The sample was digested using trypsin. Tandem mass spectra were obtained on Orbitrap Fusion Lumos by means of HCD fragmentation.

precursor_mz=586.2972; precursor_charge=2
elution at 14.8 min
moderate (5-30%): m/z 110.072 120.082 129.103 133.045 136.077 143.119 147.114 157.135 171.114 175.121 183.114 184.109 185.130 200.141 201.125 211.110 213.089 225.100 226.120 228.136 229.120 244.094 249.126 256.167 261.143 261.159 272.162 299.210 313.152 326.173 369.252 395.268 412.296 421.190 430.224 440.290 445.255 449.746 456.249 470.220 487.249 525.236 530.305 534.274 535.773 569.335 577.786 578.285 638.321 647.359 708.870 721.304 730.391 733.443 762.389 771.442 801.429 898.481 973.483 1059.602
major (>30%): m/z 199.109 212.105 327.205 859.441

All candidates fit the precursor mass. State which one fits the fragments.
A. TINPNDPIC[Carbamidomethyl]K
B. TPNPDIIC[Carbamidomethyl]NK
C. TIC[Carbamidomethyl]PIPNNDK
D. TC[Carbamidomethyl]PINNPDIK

B, sequence TPNPDIIC[Carbamidomethyl]NK.

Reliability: 99%
Explained peaks: y7+ at 859.441, b2+ at 199.109, y8+ at 973.483, a2+ at 171.114, y9++ at 535.773, y7++ at 430.224, y4+ at 534.274, y1-H2O+ at 129.103, y3+ at 421.190, y1+ at 147.114, y5+ at 647.359, precursor-NH3++ M+1 at 578.285, y2+ at 261.159, precursor-NH3++ at 577.786, y6+ at 762.389, b6+ at 638.321, b3+ at 313.152, imm(C(cam)) at 133.045, y8++ at 487.249, int. PDI at 326.173, b5+ at 525.236